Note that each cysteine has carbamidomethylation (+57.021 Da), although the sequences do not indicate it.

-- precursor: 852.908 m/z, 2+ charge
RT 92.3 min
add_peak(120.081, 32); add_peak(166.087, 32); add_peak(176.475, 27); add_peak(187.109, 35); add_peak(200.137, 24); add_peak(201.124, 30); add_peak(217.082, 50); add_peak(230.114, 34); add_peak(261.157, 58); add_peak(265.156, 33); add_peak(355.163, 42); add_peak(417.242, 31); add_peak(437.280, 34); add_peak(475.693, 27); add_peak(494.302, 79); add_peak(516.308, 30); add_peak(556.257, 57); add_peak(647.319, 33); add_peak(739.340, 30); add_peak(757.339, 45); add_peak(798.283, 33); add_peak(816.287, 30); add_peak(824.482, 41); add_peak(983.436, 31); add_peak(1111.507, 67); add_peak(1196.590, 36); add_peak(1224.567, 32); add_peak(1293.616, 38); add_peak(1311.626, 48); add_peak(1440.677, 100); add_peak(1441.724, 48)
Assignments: 120.081 = F immonium | 166.087 = y(1) | 201.124 = int IS | 217.082 = int SE | 265.156 = y(2) | 355.163 = int PEQ | 556.257 = b(9)++ | 647.319 = b(11)-H2O++ | 739.340 = b(6)-H2O | 757.339 = b(6) | 983.436 = b(8) | 1111.507 = b(9) | 1293.616 = b(11)-H2O | 1311.626 = b(11) | 1440.677 = b(12)
Peptide matches:
  EEDVQRPEQISEVF, probability 0.99
PTMs: none
Elemental formula: C73H113N19O28
Theoretical neutral mass: 1703.8002 Da
Intensity explained: 53%
Bonds covered: 6 of 13
Peptide ends: one end was not made by the enzyme

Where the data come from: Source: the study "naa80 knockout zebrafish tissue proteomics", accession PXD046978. The sample was sourced from Danio rerio. Conditions of this sample: material: gut; genotype: wild type. Proteins were cut into peptides with trypsin. Instrument: Orbitrap Exploris 480, HCD.